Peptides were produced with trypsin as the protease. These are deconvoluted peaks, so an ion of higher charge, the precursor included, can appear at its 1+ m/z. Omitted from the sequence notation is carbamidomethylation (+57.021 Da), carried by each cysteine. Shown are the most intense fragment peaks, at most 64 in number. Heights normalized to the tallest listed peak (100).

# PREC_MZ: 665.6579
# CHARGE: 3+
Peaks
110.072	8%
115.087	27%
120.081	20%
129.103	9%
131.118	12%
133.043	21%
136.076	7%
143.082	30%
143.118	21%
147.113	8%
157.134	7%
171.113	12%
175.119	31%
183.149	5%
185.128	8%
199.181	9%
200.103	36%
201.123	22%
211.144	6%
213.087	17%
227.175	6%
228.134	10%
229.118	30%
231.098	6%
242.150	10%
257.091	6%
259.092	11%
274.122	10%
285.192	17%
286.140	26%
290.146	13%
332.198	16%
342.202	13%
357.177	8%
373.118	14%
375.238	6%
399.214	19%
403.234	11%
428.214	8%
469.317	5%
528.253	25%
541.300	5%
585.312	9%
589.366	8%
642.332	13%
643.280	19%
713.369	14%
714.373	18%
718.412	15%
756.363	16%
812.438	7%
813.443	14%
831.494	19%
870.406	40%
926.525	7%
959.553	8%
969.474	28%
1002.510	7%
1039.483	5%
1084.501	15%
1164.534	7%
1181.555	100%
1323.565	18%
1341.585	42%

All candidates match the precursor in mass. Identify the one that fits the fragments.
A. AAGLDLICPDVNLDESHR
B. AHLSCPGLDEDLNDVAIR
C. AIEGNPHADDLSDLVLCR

Option A. The number of matched b and y ions is 14 for A, 1 for B and 2 for C.

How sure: 99%
Peak annotations: 110.072 [Imm-H] | 115.087 [a2] | 133.043 [Imm-C(cam)] | 143.082 [b2] | 143.118 [int. GL-CO] | 171.113 [int. GL] | 175.119 [y1] | 199.181 [int. LI-CO] | 200.103 [b3] | 201.123 [int. LD-CO] | 213.087 [int. PD] | 227.175 [int. LI] | 228.134 [int. NL] | 229.118 [int. LD] | 242.150 [int. AGL] | 274.122 [int. IC] | 286.140 [int. GLD] | 342.202 [int. LDL] | 357.177 [int. AGLD] | 373.118 [int. CPD] | 399.214 [y3] | 428.214 [b5] | 528.253 [y4] | 541.300 [b6] | 643.280 [y5] | 756.363 [y6] | 870.406 [y7] | 969.474 [y8] | 1084.501 [y9] | 1164.534 [y10-NH3] | 1181.555 [y10] | 1323.565 [y11-H2O] | 1341.585 [y11]